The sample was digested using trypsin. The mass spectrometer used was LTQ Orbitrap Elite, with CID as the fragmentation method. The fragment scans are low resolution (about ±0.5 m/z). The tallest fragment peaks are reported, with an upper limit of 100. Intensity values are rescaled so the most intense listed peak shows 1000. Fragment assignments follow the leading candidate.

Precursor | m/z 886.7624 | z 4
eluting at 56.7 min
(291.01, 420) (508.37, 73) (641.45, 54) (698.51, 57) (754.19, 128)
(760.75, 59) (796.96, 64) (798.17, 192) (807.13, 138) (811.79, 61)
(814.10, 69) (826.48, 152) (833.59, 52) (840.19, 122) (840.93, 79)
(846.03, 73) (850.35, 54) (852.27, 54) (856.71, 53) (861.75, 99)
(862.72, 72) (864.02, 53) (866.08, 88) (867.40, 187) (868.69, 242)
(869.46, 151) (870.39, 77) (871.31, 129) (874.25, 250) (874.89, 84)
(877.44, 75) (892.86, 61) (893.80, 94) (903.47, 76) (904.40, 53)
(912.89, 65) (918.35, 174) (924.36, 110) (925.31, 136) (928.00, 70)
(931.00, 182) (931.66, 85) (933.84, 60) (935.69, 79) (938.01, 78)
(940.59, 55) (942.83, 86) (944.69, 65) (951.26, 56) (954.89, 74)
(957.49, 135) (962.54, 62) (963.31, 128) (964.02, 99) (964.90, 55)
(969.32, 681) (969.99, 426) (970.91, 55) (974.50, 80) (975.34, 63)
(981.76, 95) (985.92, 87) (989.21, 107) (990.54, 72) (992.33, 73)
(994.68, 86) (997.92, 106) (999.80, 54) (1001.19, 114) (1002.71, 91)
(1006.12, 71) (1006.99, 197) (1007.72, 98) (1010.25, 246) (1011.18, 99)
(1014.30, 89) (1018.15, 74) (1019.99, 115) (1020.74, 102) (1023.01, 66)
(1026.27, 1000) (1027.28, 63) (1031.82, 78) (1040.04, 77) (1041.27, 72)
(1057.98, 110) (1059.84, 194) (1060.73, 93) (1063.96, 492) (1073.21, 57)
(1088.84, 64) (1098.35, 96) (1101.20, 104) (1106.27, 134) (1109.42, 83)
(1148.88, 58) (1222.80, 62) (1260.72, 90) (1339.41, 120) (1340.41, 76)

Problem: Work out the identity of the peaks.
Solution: 814.10 [y_7], 1026.27 [y_9 +VL], 918.35 [y_16++], 974.50 [y_17++ +I], 1010.25 [y_18++ +A], 1059.84 [y_19++ +V], 874.25 [y_24+++], 1339.41 [y_25++ +G], 931.00 [y_26+++ +L], 969.32 [y_27+++ +D], 1006.99 [y_28+++ +I], 1063.96 [y_30+++ +LG], 754.19 [b_7], 867.40 [b_8 +L], 924.36 [b_9 +G], 1109.42 [y_20++ or b_11-NH3], 1027.28 [y_9 isotope]

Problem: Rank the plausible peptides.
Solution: EIILGIDLGTTNSVVAIIENQKPVVLENPNGKR [90%]